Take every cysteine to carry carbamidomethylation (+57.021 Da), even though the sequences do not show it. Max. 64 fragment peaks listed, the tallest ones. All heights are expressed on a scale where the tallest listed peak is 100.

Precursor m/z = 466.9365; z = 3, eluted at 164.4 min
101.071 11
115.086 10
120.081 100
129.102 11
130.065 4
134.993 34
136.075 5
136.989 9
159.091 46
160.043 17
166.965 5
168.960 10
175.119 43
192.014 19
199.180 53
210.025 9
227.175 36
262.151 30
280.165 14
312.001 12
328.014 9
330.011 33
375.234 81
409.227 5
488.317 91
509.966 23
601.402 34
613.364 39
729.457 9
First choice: LLAADGEQLLLSR
Confidence in the match: 99%
Mods: none
Formula: C61H107N17O20
Explained intensity: 48%
Bond coverage: 7 of 12
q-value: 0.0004
Protein: Tryptophan--tRNA ligase (trpS, Q88NA1)
Organism: Pseudomonas putida
Stretches of unproven order: A3-E7
Marked peaks:
imm(Q): 101.07
y1: 175.12
a2: 199.18
b2: 227.18
y2: 262.15
y3: 375.23
y4: 488.32
y5: 601.40
y6: 729.46

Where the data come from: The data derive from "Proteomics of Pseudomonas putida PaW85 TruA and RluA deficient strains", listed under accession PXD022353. The biological material was derived from Pseudomonas putida KT2440. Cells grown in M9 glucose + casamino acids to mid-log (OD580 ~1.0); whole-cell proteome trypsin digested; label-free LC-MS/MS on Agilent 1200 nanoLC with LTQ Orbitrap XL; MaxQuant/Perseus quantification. Sample conditions: strain: PaW85 (KT2440 isogenic); material: whole cells; genotype: wild type; medium: M9 glucose + casamino acids; time: mid-log phase. Enzyme: trypsin. The mass spectrometer was LTQ Orbitrap XL.